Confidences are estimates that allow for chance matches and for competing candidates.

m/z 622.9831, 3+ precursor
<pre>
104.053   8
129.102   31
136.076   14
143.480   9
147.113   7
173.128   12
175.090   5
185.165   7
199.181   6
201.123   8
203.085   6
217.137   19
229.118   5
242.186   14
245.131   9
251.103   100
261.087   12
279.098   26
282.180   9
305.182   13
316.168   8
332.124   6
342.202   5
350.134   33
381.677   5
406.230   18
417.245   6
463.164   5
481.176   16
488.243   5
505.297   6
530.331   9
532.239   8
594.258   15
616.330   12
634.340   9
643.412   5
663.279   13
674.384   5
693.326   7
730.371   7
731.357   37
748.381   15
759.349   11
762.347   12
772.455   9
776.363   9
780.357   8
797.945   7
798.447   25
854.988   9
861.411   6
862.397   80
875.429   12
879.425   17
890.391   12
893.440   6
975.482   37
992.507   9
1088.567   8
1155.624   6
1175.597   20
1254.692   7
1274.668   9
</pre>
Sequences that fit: {"DYAMIVS(-18.01)LLMNEVTSAK": "80%"}
Precursor neutral mass: 1865.927 Da
Fragment ions: 104.05 is imm. M, 129.10 is y1-18, 136.08 is imm. Y, 147.11 is y1, 175.09 is internal-AM-28, 201.12 is y2-17, 203.09 is internal-AM, 217.14 is internal-MI-28, 229.12 is internal-EV, 245.13 is internal-MI, 251.10 is a2, 261.09 is b2-18, 279.10 is b2, 282.18 is internal-IVS(-18.01), 305.18 is y3, 316.17 is internal-AMI, 332.12 is b3-18, 350.13 is b3, 406.23 is y4, 463.16 is b4-18, 481.18 is b4, 488.24 is y9-17^2+, 505.30 is y5, 594.26 is b5, 616.33 is y6-18, 634.34 is y6, 693.33 is b6, 730.37 is y7-18, 731.36 is y7-17, 748.38 is y7, 762.35 is b7, 861.41 is y8-18, 862.40 is y8-17, 875.43 is b8, 879.43 is y8, 975.48 is y9-17, 992.51 is y9, 1088.57 is y10-17

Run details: Sample from Caenorhabditis elegans. Sample conditions: treatment: BS3 cross-linking; dose: 0.5 mM BS3; extract: in-gel trypsin digest of cross-linked bands. Enzymatic digestion was performed using trypsin. The measurements were made on Orbitrap Ascend.